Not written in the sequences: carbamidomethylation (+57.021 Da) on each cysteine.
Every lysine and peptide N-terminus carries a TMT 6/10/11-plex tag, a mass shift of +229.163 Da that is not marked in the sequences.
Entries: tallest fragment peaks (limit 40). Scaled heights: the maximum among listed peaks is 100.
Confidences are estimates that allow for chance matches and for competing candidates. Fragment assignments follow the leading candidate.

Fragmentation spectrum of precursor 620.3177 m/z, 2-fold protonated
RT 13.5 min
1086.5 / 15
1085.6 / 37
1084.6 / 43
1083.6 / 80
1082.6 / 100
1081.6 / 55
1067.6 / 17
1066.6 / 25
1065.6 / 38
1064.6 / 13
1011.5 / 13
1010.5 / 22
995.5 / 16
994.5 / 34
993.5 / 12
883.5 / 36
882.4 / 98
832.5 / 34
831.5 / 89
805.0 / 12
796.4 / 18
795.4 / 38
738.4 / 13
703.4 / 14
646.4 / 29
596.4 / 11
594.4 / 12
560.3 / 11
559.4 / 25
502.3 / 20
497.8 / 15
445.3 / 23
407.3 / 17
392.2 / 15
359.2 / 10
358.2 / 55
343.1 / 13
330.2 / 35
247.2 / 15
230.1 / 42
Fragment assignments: 882.4 [y9]; 831.5 [b7]; 358.2 [b1]; 795.4 [y8]; 1065.6 [b9]; 883.5 [y9 isotope]; 330.2 [a1]; 994.5 [b8]; 832.5 [b7 isotope]; 646.4 [b5]; 1066.6 [b9 isotope]; 559.4 [b4]; 445.3 [b2]; 502.3 [b3]; 796.4 [y8 isotope]; 995.5 [b8 isotope]; 392.2 [y3-NH3]; 703.4 [b6]; 738.4 [y7]; 594.4 [y5]; 560.3 [b4 isotope]; 359.2 [b1 isotope]
Top hit: QSGGSGQYAR
Match confidence: near certain
Alternatives: none close
Modified residues: only the fixed ones
Molecular formula: C48[13C]4H83N16[15N]O18
Monoisotopic mass: 1238.6207 Da
Backbone bonds with an ion: 9 of 9
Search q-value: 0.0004
Organism: Pelagomonas calceolata
Neutral mass: 1238.621 Da

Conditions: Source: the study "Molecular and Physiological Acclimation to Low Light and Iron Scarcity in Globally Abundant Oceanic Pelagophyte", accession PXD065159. The sample derives from Pelagomonas calceolata. Sample details: strain: CCMP1756; material: cells; medium: Aquil synthetic seawater; mixed conditions: iron replete, deplete and resupply at high and low light, day and night, plus pooled reference; fraction: 9. Protein cleavage by trypsin. How were the spectra acquired? On LTQ Orbitrap Velos, using CID. Fragment m/z values are accurate only to about 0.5.